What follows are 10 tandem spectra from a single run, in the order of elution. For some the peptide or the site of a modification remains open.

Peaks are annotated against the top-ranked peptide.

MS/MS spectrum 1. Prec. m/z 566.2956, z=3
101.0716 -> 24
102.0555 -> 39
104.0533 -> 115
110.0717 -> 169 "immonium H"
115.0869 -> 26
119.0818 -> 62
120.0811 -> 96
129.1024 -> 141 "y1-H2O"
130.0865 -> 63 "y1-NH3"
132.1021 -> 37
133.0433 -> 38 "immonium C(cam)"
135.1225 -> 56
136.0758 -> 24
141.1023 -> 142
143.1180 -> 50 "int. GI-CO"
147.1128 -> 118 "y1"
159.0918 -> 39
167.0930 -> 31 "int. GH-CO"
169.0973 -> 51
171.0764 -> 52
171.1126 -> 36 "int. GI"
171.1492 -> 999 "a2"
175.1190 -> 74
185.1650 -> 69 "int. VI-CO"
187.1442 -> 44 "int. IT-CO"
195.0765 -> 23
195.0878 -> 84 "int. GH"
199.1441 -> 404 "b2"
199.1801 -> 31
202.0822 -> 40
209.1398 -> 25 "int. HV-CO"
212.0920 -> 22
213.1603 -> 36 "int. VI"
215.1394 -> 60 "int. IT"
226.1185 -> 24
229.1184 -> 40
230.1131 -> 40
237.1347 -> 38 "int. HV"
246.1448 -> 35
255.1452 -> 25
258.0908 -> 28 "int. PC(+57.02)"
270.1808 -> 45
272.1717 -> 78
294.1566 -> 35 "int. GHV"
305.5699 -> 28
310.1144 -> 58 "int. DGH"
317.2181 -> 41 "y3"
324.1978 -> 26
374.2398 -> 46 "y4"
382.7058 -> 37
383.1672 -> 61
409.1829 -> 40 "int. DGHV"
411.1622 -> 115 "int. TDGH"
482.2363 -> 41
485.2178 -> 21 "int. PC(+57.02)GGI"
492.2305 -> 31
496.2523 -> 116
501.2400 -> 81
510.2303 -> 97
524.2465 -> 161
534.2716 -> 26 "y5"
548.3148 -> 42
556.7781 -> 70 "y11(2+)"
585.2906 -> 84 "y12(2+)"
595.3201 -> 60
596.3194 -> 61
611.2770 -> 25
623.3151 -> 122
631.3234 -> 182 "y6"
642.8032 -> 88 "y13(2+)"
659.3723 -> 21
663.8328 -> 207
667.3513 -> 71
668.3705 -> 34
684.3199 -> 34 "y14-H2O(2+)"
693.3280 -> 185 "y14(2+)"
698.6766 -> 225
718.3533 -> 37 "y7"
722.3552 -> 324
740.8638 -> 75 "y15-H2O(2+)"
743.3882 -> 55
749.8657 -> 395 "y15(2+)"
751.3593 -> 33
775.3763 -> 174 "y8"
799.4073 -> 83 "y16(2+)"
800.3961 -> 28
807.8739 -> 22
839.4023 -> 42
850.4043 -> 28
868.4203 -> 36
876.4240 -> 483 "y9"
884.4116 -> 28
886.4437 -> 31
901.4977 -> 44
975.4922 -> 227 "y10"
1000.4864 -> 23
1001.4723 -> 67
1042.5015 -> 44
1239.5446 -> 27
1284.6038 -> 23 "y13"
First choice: VVITDGHVTGSPC(+57.02)GGIK
Certainty: 0.99
PTMs: carbamidomethylation on C13 | Source protein: Collagen alpha-2(VI) chain (Col6a2, Q02788) | Protein positions: 173-189

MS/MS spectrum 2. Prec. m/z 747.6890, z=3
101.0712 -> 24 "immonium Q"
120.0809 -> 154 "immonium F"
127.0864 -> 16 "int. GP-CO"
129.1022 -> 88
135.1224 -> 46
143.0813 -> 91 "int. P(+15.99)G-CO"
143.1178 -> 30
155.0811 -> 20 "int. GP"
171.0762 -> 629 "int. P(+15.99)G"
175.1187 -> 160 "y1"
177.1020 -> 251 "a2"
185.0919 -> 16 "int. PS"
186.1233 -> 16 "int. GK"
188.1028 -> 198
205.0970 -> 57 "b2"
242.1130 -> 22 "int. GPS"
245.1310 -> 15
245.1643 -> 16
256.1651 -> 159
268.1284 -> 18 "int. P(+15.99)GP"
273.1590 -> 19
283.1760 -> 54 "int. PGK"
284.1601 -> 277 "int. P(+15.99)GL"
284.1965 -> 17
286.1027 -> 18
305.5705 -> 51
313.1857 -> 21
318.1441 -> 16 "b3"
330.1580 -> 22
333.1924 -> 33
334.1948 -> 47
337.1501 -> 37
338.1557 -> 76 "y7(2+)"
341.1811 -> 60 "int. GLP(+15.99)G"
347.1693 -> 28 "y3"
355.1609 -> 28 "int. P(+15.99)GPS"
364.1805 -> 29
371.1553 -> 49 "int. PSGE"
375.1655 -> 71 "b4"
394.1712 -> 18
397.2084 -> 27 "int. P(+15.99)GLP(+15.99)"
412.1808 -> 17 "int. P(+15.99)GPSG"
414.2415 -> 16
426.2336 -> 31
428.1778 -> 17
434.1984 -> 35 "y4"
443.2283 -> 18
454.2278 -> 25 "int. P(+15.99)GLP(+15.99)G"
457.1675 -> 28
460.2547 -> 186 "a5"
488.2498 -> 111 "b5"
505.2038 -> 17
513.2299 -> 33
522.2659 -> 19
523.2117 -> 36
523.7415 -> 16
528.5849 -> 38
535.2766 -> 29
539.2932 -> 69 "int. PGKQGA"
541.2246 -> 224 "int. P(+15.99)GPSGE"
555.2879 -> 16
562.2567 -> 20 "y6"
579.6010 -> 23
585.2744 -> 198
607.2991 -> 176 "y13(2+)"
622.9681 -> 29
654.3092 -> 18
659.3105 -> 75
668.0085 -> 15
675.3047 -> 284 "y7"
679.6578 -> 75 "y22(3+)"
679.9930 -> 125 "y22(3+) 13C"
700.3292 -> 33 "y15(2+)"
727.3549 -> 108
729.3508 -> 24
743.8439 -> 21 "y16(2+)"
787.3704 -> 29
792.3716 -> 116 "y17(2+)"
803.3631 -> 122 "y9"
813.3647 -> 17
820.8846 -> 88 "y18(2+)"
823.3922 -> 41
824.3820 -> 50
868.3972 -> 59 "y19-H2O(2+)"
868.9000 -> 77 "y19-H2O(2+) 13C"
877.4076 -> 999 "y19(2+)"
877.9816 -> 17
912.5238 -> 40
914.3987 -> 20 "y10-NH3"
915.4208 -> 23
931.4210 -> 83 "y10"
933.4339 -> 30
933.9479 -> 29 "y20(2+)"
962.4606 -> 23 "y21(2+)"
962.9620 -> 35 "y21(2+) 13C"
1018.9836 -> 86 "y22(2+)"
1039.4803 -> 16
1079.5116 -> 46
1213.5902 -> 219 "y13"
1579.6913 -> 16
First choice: GFP(+15.99)GLP(+15.99)GPSGEPGKQGAP(+15.99)GASGDR
Certainty: 0.75

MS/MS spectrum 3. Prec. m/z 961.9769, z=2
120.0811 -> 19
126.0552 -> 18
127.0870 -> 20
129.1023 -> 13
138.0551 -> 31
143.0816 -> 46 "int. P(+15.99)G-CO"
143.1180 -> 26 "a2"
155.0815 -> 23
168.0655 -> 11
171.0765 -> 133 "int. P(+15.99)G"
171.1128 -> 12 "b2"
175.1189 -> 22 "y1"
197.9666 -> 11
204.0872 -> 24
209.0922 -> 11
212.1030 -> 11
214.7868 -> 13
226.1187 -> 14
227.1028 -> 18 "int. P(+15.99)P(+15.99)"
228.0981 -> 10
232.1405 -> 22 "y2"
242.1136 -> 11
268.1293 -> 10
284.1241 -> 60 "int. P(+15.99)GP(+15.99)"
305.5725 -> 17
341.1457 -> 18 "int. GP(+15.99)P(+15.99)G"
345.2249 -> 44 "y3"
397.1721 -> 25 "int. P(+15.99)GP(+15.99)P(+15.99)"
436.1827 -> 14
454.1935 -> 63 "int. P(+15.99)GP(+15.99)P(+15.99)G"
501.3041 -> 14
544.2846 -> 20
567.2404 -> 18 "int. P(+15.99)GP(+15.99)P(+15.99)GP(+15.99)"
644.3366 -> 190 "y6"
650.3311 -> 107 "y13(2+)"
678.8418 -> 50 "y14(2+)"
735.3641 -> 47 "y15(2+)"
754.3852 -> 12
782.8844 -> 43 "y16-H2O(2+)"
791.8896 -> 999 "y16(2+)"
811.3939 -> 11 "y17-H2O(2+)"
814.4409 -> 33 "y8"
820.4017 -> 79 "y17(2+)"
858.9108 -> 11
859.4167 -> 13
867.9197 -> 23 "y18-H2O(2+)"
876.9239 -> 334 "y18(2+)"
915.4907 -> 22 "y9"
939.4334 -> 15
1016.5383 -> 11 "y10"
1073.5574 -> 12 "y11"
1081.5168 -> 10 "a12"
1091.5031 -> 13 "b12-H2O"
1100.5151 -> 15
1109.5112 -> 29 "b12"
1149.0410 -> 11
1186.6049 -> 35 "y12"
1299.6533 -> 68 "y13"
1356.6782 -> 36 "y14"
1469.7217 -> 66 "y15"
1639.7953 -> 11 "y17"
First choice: GIP(+15.99)GP(+15.99)P(+15.99)GP(+15.99)P(+15.99)GTTGLP(+15.99)GELGR
Certainty: 0.75

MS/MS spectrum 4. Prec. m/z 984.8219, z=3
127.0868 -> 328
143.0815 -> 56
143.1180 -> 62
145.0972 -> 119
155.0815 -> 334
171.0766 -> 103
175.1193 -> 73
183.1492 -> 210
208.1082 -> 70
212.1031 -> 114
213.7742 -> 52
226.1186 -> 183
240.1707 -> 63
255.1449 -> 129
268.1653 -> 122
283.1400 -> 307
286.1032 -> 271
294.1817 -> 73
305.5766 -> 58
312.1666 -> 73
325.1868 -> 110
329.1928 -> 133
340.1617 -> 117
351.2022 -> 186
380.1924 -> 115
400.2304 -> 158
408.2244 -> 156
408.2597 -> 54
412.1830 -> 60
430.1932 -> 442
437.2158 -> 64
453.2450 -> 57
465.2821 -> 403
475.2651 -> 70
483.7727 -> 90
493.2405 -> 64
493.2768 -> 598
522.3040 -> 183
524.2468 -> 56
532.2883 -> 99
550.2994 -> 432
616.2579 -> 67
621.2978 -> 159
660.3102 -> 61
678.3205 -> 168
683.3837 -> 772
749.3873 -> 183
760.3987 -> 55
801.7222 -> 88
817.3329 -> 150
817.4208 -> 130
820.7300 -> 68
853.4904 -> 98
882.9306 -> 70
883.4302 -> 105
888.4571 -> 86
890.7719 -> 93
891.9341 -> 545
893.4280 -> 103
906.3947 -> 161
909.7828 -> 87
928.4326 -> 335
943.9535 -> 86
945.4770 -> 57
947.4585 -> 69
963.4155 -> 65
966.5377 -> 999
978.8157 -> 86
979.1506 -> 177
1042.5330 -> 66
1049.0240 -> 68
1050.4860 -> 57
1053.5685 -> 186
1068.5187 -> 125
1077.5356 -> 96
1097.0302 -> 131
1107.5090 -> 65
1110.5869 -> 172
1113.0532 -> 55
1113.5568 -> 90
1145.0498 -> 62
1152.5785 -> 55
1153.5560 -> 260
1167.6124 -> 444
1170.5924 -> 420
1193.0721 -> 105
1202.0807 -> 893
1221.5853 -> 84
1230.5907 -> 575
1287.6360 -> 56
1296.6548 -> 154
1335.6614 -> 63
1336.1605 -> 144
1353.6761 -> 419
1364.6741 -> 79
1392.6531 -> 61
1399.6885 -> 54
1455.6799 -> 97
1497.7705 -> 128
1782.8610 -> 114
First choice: none found

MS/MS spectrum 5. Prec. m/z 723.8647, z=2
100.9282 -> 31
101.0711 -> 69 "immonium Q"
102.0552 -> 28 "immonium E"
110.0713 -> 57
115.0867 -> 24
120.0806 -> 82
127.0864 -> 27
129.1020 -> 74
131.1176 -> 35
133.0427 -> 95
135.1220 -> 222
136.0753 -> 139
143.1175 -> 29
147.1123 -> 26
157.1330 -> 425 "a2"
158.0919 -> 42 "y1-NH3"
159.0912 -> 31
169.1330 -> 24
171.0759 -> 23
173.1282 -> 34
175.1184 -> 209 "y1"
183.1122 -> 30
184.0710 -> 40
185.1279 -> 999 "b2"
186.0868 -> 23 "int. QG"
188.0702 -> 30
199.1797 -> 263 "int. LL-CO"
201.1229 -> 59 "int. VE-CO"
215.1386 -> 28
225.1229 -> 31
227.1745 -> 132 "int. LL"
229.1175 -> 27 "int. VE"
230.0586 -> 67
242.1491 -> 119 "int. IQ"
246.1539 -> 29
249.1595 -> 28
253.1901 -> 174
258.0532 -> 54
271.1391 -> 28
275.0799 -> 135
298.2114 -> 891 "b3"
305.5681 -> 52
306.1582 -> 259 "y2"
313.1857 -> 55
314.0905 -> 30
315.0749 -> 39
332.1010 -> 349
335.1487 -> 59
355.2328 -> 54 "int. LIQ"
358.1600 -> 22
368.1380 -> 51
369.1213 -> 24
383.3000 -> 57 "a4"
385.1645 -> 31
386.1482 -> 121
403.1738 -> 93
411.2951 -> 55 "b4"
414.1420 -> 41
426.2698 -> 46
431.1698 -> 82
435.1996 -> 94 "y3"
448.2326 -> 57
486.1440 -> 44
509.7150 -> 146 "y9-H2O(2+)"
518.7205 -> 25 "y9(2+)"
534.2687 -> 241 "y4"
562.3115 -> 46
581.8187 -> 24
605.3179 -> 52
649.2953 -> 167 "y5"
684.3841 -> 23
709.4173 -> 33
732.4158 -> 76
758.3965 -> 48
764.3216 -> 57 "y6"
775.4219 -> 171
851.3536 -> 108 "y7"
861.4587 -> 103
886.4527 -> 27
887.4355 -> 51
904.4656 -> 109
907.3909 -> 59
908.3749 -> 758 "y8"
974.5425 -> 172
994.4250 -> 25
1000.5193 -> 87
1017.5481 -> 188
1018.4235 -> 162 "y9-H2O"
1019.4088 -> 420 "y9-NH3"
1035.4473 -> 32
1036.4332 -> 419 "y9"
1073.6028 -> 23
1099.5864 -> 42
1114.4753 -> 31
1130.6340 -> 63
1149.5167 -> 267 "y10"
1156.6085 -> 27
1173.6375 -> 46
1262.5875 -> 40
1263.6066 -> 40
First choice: ALLIQGSN(+0.98)DVEMR
Certainty: 0.99
PTMs: deamidation on N8 | Source protein: Collagen alpha-1(II) chain (Col2a1, P28481) | Protein positions: 1410-1422

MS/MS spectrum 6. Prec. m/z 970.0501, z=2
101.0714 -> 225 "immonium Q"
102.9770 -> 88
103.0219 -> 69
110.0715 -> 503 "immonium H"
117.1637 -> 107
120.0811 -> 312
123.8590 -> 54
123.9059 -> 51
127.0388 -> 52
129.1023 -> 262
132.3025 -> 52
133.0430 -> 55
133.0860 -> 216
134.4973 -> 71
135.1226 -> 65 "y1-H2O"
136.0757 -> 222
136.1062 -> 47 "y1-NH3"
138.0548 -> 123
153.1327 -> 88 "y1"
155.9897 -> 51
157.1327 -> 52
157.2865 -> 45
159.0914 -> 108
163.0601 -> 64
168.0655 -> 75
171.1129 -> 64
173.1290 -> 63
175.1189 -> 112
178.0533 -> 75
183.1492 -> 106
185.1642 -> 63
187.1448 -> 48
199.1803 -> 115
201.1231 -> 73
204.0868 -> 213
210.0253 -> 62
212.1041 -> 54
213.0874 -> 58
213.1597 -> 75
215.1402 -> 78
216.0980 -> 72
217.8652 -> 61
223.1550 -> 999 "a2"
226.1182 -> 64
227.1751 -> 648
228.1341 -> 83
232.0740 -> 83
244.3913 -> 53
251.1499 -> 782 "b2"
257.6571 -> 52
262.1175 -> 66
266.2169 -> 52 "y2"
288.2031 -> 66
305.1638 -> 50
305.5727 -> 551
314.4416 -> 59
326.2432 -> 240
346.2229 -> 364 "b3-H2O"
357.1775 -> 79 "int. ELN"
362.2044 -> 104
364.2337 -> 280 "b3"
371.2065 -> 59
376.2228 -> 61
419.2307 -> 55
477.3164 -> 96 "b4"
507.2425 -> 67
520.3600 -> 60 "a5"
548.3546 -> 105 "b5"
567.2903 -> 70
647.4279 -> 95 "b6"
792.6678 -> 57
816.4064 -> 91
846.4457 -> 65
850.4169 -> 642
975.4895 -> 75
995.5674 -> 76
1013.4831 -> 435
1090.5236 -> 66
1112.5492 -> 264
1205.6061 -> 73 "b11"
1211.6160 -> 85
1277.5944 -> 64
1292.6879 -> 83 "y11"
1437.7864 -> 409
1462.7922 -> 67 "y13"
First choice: HILLAVANDEELNQLLK(+6.02)
Certainty: 0.99
PTMs: a heavy SILAC label on K17

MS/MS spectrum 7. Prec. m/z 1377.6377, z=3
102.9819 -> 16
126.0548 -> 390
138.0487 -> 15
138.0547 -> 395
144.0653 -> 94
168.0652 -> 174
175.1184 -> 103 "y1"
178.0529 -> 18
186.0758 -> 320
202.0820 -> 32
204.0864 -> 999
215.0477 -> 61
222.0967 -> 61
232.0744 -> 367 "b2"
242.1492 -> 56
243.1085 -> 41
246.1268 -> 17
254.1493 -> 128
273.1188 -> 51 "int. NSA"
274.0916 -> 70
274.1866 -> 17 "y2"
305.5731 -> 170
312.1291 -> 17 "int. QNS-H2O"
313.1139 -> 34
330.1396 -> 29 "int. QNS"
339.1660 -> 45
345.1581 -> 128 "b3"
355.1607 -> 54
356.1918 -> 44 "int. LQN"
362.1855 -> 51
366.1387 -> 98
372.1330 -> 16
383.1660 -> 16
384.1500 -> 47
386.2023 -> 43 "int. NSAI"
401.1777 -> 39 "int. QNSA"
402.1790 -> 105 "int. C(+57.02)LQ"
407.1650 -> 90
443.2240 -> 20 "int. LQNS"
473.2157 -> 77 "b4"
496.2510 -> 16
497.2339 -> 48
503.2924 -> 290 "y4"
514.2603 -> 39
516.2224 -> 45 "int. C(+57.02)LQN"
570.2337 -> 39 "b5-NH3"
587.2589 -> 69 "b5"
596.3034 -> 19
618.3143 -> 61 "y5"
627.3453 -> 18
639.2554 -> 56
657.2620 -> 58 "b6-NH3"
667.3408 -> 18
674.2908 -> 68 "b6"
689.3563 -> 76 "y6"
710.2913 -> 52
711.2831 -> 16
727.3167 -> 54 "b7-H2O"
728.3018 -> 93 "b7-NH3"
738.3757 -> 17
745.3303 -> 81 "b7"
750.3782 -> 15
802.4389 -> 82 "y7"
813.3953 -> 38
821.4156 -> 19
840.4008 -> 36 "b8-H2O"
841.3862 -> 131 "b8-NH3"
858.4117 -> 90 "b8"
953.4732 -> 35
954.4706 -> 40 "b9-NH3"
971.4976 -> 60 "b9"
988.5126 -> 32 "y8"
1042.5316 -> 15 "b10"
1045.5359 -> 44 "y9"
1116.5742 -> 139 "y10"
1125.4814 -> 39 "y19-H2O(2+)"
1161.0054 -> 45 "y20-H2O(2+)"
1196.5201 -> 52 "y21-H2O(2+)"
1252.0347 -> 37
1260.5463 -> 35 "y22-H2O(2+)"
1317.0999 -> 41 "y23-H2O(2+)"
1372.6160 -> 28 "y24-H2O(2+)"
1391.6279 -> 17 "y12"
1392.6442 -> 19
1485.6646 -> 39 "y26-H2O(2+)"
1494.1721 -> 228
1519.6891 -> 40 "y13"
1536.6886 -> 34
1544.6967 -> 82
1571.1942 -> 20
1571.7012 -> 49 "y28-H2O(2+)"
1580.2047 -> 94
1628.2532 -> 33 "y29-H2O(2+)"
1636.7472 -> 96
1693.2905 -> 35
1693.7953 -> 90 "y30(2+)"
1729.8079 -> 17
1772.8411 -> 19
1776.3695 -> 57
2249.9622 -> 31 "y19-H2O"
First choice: AC(+57.02)LQNSAIIATPEQ(-17.03)LQAAYEDGFHQC(+57.02)DAGWLADQTVR
Certainty: 0.35
Lower-ranked matches: AC(+57.02)LQNSAIIATPEQLQ(-17.03)AAYEDGFHQC(+57.02)DAGWLADQTVR 0.35

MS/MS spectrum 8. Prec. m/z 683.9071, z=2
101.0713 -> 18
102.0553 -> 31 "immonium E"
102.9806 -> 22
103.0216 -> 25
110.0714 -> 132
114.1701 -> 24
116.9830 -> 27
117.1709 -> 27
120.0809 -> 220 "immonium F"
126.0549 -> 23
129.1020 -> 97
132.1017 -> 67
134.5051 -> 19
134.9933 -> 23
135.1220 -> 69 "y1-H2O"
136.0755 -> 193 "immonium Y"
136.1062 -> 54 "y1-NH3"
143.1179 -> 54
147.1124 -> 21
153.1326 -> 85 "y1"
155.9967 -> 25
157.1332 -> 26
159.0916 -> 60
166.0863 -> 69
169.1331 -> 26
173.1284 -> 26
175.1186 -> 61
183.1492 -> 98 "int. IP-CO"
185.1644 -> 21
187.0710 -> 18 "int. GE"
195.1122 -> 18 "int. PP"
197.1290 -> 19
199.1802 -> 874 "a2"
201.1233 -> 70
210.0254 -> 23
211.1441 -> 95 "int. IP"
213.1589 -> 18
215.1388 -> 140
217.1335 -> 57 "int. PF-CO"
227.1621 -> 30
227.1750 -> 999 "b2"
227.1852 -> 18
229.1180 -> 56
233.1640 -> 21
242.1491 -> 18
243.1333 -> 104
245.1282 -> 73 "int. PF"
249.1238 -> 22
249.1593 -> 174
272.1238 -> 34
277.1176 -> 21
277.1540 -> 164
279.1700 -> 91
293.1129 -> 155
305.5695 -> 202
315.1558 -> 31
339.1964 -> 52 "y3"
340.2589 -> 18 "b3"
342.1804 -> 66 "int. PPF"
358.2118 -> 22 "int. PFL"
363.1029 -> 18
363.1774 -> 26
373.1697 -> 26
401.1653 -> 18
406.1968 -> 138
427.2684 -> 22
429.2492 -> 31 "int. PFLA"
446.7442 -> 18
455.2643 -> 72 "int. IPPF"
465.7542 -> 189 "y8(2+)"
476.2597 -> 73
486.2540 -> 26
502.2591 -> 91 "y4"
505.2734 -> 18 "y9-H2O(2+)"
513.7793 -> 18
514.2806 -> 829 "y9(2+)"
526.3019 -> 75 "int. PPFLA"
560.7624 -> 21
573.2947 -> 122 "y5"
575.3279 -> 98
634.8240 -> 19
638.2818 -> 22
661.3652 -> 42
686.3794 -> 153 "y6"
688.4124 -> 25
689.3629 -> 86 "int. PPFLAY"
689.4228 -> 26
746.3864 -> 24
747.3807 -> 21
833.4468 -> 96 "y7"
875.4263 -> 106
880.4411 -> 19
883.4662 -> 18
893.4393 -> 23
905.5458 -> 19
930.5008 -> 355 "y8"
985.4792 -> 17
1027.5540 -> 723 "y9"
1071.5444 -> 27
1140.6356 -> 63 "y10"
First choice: IIIPPFLAYGEK(+6.02)
Certainty: 0.99
PTMs: a heavy SILAC label on K12 | Source protein: Peptidyl-prolyl cis-trans isomerase FKBP10 (Fkbp10, Q61576) | Protein positions: 228-239

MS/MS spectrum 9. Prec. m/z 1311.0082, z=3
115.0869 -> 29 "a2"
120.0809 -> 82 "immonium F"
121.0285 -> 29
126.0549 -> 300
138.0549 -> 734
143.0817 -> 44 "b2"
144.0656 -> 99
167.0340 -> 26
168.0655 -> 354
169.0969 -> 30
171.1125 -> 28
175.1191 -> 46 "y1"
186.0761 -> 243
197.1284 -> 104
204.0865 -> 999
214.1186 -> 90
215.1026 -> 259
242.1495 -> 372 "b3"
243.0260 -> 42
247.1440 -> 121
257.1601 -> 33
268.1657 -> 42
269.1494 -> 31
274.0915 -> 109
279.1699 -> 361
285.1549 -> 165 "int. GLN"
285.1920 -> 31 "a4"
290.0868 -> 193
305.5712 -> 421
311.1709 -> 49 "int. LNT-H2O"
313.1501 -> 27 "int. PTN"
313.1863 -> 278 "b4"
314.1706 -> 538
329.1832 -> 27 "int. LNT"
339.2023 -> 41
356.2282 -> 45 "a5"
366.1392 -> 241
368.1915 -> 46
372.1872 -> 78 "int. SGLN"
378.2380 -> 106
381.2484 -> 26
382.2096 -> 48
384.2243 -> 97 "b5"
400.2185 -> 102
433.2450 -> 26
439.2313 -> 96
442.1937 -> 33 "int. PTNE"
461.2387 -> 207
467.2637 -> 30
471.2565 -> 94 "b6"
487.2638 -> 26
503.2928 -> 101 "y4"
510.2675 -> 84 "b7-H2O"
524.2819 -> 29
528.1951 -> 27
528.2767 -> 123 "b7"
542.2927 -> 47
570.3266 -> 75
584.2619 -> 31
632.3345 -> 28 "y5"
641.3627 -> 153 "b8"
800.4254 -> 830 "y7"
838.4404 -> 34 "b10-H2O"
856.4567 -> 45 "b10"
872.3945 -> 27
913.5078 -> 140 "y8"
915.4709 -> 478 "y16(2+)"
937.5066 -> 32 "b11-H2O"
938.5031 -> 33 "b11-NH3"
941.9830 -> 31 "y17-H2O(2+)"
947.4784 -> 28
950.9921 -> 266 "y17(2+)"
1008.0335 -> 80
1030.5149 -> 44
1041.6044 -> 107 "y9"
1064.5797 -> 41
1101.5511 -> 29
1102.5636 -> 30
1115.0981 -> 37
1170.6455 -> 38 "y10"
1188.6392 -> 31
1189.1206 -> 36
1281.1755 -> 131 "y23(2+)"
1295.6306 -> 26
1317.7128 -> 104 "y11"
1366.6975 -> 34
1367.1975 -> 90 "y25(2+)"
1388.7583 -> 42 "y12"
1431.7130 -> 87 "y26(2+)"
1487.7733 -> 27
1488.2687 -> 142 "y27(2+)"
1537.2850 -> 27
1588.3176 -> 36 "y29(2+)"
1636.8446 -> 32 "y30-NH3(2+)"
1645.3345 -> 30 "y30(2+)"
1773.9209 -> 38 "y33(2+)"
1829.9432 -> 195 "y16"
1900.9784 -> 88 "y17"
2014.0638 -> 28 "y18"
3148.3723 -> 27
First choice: AAVAASGLNTVLEGDGQ(+0.98)FTLLAPTNEAFEKIPAETLNR selected as M+1
Certainty: 0.90
PTMs: deamidation on Q17

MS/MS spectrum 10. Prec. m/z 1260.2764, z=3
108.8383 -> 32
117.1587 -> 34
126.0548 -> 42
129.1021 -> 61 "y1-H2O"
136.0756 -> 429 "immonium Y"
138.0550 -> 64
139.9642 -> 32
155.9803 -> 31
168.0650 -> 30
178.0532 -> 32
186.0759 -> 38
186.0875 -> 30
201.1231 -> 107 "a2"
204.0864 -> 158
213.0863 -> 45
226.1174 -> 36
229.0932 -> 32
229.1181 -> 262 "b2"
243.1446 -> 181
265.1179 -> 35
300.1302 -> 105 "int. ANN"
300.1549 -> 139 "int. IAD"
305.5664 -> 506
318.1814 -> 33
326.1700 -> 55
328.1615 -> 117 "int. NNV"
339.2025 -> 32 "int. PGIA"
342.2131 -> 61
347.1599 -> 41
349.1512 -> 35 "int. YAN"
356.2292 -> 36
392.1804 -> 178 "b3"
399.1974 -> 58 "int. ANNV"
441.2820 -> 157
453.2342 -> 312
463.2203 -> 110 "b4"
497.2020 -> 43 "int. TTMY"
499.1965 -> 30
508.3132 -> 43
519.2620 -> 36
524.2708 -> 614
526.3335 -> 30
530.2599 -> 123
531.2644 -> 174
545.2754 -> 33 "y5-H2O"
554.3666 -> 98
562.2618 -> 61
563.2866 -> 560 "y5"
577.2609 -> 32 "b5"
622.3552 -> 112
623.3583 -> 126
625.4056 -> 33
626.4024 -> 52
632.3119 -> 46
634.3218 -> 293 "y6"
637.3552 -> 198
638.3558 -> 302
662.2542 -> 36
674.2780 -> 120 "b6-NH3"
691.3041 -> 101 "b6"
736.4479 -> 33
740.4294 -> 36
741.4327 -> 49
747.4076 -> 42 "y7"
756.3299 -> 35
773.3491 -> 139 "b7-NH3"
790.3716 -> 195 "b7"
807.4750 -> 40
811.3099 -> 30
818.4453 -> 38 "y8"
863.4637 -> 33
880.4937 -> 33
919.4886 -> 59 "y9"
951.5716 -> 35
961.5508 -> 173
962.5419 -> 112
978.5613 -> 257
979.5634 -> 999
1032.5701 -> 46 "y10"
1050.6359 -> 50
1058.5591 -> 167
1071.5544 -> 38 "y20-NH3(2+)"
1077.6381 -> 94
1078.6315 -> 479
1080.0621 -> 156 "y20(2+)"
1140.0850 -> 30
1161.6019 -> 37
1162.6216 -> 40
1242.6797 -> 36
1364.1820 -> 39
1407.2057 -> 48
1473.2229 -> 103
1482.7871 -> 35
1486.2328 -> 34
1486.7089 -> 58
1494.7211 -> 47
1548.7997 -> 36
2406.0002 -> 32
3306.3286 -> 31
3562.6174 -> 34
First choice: DLYANNVMSGGTTMYPGIADRMQ(+0.98)KEITALAPSTMK selected as M+2
Certainty: 0.80
Lower-ranked matches: DLYANNVMSGGTTMYPGIADRMQKEITALAPSTMK selected as M+3 0.10
Source protein: Actin, alpha skeletal muscle (Acta1, P68134) | Protein positions: 294-328

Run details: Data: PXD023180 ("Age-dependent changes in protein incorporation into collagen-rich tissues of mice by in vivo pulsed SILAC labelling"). Taxonomy: Mus musculus. Male mice were fed a heavy-lysine SILAC diet for 3-week pulses at different ages (weaning to 7 weeks, with or without a 3-week light chase; 12–15 weeks; 42–45 weeks). The study measured new protein incorporation into cartilage, bone, skin and plasma to follow proteome turnover during skeletal growth and ageing. Proteolysis was carried out with trypsin. Peptide fragmentation: HCD.